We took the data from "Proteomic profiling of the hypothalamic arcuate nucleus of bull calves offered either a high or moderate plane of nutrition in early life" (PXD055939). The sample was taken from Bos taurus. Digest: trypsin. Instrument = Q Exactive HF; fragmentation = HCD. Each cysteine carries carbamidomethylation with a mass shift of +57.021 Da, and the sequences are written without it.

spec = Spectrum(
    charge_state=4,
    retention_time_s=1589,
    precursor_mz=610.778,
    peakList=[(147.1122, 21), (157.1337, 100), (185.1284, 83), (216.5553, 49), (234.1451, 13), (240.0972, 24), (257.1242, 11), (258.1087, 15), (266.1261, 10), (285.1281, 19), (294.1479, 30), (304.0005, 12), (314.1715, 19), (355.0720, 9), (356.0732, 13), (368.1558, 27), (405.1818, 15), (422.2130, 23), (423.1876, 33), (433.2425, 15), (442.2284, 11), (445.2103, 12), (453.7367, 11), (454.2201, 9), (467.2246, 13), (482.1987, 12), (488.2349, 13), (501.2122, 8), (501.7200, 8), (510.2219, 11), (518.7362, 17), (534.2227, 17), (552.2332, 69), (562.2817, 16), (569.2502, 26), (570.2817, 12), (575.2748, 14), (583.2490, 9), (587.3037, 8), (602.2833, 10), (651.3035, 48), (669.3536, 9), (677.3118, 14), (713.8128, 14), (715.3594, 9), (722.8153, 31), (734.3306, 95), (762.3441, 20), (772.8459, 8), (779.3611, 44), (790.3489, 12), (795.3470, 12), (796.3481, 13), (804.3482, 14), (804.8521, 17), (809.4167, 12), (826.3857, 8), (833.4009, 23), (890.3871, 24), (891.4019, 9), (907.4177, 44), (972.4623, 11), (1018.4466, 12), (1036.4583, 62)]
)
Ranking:
1. HQGVM(ox)VGMGQKDCYVGDEAQSK	90%
Elemental formula: C99H158N30O36S3 | Theoretical neutral mass: 2439.0617 Da | Bonds covered: 11 of 21 | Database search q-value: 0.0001 | Protein: Actin beta like 2 (ACTBL2, A0A3Q1NKP5) | Location: 41-62 | Order taken from the database: H1-Q2, G3-V4, V6-C13, A19-Q20
Assigned peaks:
734.3306  y7+
552.2332  b5-NH3+
651.3035  b6-NH3+
722.8153  b13++
569.2502  b5+
422.2130  b4+
833.4009  y8+
147.1122  y1+
285.1281  b5++
804.8521  b14++ iso1
562.2817  y5+
405.1818  b4-NH3+
433.2425  y4+
804.3482  b14++
713.8128  b13-H2O++
677.3118  y6+
234.1451  y2+
795.3470  b14-H2O++
266.1261  b2+
Likely also present: ALEQQVEEM(ox)K [z=2] - b2+ 185.1284, y2+ 294.1479, b3+ 314.1715, b4+ 442.2284, b6+ 669.3536, y6+ 779.3611, y7+ 907.4177, y8+ 1036.4583